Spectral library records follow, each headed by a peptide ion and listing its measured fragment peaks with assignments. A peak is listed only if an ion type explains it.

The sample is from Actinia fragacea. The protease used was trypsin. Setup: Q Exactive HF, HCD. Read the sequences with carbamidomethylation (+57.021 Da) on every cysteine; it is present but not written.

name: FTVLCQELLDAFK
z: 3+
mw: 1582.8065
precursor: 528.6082
mz: [101.071,102.055,120.080,129.102,130.086,133.043,147.112,173.128,201.123,221.128,229.117,230.112,231.112,249.122,258.107,274.121,276.170,289.095,294.180,300.154,330.180,342.201,348.190,365.216,418.137,433.279,461.273,480.243,593.326,706.409,835.454,946.485]
y: [31,42,100,21,19,53,50,13,14,29,17,12,49,30,16,15,11,21,54,32,96,17,47,57,23,19,35,73,100,79,27,15]
annotation: ["Imm-Q","Imm-E","Imm-F","y1-H2O","y1-NH3","Imm-C(cam)","y1","TV-CO internal","TV internal","a2","LD internal","QE-CO internal","b2-H2O","b2","QE internal","LC internal","y2-H2O","CQ internal","y2","LDA internal","b3-H2O","LLD internal","b3","y3","CQE internal","a4","b4","y4","y5","y6","y7","y8-NH3"]
Estimated probability: 99%

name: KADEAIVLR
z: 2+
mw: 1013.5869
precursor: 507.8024
mz: [101.108,175.119,183.113,200.140,288.203,315.166,387.271,499.288,500.355,571.392,700.435,815.461,886.498]
y: [10,38,7,10,11,10,8,23,12,29,35,73,100]
annotation: ["a1","y1","b2-NH3","b2","y2","b3","y3","precursor-NH3^2","y4","y5","y6","y7","y8"]
Estimated probability: 99%

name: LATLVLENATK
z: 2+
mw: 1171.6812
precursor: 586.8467
mz: [129.102,147.112,157.133,185.128,248.159,268.164,286.175,433.239,562.280,675.363,774.431,887.516,988.563]
y: [48,31,59,70,19,55,50,29,38,96,100,28,35]
annotation: ["y1-H2O","y1","a2","b2","y2","b3-H2O","b3","y4","y5","y6","y7","y8","y9"]
Estimated probability: 99%

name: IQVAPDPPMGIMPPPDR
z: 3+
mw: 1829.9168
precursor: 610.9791
mz: [101.071,104.053,175.118,242.149,291.155,341.217,412.253,581.301,604.299,712.339,1006.496]
y: [17,27,44,45,17,19,18,100,16,28,26]
annotation: ["Imm-Q","Imm-M","y1","b2","y5^2","b3","b4","y5","y11^2","y6","b10"]
Estimated probability: 99%

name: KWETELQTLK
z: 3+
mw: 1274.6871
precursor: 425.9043
mz: [101.071,102.055,129.103,130.087,147.113,260.197,361.245,444.224,471.295,472.275,489.303,527.261,545.274,602.387,674.314]
y: [32,61,100,40,95,36,41,15,21,44,29,25,18,32,30]
annotation: ["Imm-Q","Imm-E","y1-H2O","y1-NH3","y1","y2","y3","b3","y4-H2O","y4-NH3","y4","b4-H2O","b4","y5","b5"]
Estimated probability: 99%